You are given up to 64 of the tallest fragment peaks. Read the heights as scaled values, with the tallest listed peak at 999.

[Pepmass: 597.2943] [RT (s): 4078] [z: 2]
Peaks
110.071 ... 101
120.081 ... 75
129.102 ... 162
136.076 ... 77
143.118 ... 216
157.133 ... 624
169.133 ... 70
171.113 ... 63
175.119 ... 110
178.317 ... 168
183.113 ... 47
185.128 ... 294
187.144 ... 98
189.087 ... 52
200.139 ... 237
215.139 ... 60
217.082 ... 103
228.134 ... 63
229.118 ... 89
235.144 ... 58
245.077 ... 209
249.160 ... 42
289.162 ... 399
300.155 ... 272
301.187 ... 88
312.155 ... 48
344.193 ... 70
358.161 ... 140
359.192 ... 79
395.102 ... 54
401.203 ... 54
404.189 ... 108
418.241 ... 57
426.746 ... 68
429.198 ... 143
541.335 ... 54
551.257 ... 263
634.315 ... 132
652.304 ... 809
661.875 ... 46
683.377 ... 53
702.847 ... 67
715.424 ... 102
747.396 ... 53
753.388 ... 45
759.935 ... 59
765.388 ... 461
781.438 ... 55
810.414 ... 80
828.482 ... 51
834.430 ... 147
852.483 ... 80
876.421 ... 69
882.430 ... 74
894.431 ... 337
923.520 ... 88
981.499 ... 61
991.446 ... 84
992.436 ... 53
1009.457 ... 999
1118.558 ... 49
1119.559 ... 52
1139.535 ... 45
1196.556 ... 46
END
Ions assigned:
y1 +R	175.119
y2 +N	289.162
y3 +D	404.189
y4 +F	551.257
y5 +T	652.304
y6 +L	765.388
y7 +E	894.431
y8 +D	1009.457
b2 +AL	185.128
b3 +D	300.155
b4 +E	429.198
y7-H2O	876.421
y8-H2O	991.446
y8-NH3	992.436
a2	157.133
a4	401.203
internal LT-CO	187.144
internal LT	215.139
internal DE-CO	217.082
internal LD	229.118
internal DE	245.077
internal LDE	358.161
imm. F	120.081
Potential peptides:
1) ALDELTFDNR (99%)
Modified residues: none | Molecular formula: C51H80N14O19 | Calculated monoisotopic mass: 1192.5724 Da | Mass error: +1.4 ppm | Backbone bonds with an ion: 8 of 9 | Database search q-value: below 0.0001 | Stretches of unproven order: A1-L2

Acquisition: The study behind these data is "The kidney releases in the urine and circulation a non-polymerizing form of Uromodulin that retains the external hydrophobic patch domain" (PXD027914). Experimental condition: organism: Homo sapiens; method: Orbitrap Fusion Lumos, trypsin digest, EThcD. Enzymatic digestion was performed using trypsin. Fragmentation used: HCD.